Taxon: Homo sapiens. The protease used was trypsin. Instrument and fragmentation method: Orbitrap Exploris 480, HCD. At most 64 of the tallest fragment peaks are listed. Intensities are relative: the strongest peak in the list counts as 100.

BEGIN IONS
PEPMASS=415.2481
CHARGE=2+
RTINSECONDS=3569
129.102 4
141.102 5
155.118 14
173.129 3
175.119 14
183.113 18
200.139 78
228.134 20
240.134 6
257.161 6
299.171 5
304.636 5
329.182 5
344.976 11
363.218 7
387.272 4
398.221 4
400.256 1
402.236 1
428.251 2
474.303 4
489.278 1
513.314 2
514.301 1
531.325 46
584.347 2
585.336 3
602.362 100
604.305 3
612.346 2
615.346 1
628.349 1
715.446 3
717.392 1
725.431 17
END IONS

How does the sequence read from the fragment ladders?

The precursor ion at m/z 415.2481 carries charge 2+, so its neutral mass is 828.482 Da.

Starting from water plus a proton (19.018), the y series reads from the C-terminus:
y1 175.119: +156.101 = R
y3 387.272: +212.153 = a gap that could be L/I + V
y4 474.303: +87.031 = S
y5 531.325: +57.022 = G
y6 602.362: +71.037 = A
y7 715.446: +113.084 = L/I
Gap from the last y ion to MH+: 114.04 = N

b-ion ladder, read starting at the N-terminus, from a single proton (1.007):
b2 228.134: +227.127 = a gap that could be A + R, or L/I + N, or Q + V
b3 299.171: +71.037 = A

Result: NLAGS[212.153 Da]R, incomplete where a mass is shown. L is written for L/I.

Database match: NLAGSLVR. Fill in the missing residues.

LV accounts for the 212.153 gap (calc. 212.152).
Peptide mass: 828.482 Da (calculated).

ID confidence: 99%
Matched peaks:
mz,ion
175.119,y1+ +R
387.272,y3+ +LV
474.303,y4+ +S
531.325,y5+ +G
602.362,y6+ +A
715.446,y7+ +L
228.134,b2+ +NL
299.171,b3+ +A
257.161,y2-NH3+
513.314,y5-H2O+
514.301,y5-NH3+
584.347,y6-H2O+
585.336,y6-NH3+
200.139,a2+
329.182,int. LAGS